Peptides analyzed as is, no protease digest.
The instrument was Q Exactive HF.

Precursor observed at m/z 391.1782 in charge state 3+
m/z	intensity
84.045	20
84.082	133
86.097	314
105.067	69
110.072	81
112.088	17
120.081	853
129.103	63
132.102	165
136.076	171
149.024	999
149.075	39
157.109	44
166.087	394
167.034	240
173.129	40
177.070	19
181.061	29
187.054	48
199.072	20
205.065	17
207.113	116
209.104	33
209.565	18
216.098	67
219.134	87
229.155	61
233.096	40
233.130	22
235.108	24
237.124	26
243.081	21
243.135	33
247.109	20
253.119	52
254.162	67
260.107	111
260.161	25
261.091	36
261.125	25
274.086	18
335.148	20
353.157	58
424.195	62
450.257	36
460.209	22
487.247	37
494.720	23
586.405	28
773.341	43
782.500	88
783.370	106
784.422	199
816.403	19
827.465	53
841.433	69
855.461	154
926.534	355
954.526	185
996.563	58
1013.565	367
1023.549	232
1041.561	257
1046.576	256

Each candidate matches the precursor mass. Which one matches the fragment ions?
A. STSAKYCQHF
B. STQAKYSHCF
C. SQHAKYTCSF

SQHAKYTCSF, labeled C. The number of matched b and y ions is 1 for A, 1 for B and 7 for C.

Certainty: 99%
Annotated peaks: 84.05 Imm-Q-NH3, 84.08 Imm-K-NH3, 110.07 Imm-H, 120.08 Imm-F, 136.08 Imm-Y, 166.09 y1, 199.07 b2-NH3, 216.10 b2, 235.11 y2-H2O, 253.12 y2, 335.15 b3-H2O, 353.16 b3, 424.20 b4, 460.21 b8++, 494.72 b9-H2O++, 816.40 b7